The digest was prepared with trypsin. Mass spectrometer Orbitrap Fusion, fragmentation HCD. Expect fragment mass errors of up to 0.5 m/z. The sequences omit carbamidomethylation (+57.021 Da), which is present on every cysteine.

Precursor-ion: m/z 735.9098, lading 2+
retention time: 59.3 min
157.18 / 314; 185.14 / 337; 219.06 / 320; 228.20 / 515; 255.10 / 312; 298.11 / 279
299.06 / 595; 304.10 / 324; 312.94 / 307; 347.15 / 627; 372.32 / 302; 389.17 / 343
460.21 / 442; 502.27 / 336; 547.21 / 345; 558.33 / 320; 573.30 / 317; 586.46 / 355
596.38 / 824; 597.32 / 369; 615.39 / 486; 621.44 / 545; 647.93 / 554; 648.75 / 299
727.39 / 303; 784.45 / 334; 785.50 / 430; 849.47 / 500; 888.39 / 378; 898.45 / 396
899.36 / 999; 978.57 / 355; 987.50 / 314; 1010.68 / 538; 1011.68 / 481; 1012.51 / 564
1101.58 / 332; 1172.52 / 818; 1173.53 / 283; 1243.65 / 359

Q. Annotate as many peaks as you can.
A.
1172.52: y11
299.06: b3
228.20: b2
615.39: y5
785.50: y7
1243.65: y12
389.17: y3
502.27: y4
1101.58: y10
558.33: b6
1173.53: y11+i

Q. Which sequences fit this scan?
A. LNAAGMQAVLLQNK
Probability: 0.99

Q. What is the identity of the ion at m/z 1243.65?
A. The ion at m/z 1243.65 is y12, corresponding to the last 12 residues (AAGMQAVLLQNK), charge 1+.

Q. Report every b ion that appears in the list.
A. b2, b3 and b6.

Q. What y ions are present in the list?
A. y3, y4, y5, y7, y10, y11 and y12.